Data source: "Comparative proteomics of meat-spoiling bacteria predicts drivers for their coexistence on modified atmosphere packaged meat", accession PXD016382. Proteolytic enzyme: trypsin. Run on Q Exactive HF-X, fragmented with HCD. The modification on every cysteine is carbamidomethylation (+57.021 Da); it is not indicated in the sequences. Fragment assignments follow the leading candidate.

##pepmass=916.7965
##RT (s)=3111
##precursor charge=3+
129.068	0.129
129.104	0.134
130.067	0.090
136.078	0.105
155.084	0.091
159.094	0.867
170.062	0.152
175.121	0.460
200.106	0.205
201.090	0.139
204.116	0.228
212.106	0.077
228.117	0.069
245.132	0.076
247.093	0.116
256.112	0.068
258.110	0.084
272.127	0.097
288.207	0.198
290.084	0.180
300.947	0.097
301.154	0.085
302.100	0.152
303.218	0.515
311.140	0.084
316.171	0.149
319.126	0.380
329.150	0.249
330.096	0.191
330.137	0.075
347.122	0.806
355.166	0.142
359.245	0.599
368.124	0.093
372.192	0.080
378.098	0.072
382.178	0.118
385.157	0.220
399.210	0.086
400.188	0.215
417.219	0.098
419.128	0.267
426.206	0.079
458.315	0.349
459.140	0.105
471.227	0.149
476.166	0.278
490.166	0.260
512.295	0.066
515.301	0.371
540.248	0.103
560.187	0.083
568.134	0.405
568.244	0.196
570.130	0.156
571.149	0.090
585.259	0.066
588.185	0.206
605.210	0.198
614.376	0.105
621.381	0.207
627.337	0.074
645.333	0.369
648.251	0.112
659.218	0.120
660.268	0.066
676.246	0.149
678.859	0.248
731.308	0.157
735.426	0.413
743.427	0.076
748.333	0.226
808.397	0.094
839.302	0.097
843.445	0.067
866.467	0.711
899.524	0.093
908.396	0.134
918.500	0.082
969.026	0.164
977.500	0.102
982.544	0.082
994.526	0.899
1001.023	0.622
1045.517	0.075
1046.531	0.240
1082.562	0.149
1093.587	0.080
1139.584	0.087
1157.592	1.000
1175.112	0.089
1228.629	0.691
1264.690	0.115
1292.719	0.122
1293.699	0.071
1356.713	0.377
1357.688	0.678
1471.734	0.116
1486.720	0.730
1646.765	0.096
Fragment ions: 175.121 = y1 +R, 303.218 = y2 +K, 515.301 = y4 +PD, 614.376 = y5 +V, 1356.713 = y12, 678.859 = y12++, 1471.734 = y13 +D, 843.445 = y15++ +TI, 1001.023 = y18++ +PFA, 1082.562 = y19++ +Y, 1139.584 = y20++ +N, 129.068 = b2 +AG, 200.106 = b3 +A, 329.150 = b4 +E, 400.188 = b5 +A, 471.227 = b6 +A, 748.333 = b8 +NY, 982.544 = y9-CH4SO, 1292.719 = y12-CH4SO, 969.026 = y18-CH4SO++, 311.140 = b4-H2O, 382.178 = b5-H2O, 568.244 = b7-NH3, 731.308 = b8-NH3, 301.154 = a4, 372.192 = a5, 258.110 = GAE internal, 272.127 = AEA internal, 316.171 = PFA internal, 417.219 = PFAT internal, 426.206 = DPNV internal, 645.333 = PFATID internal, 136.078 = Imm-Y
Assignment: AGAEAANYPFATIDPNVGM(ox)VEVPDKR
Match probability: 0.99
Molecular formula: C120H186N32O40S
Calculated monoisotopic mass: 2747.3225 Da
Mass error: +16.4 ppm
Share of listed intensity explained: 29%
Bond coverage: 14 of 25
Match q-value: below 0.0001
Precursor neutral mass: 2747.368 Da
Residues whose order the peaks leave open: A1-G2, P9-A11, T12-I13, P15-E21, P23-D24
Probably mixed in: WCEEAYQMNYVALR [z=2] - 288.207 = y2, 347.122 = b2, 359.245 = y3, 458.315 = y4, 476.166 = b3, 605.210 = b4, 621.381 = y5, 676.246 = b5, 735.426 = y6, 866.467 = y7, 994.526 = y8, 1157.592 = y9, 1228.629 = y10, 1486.720 = y12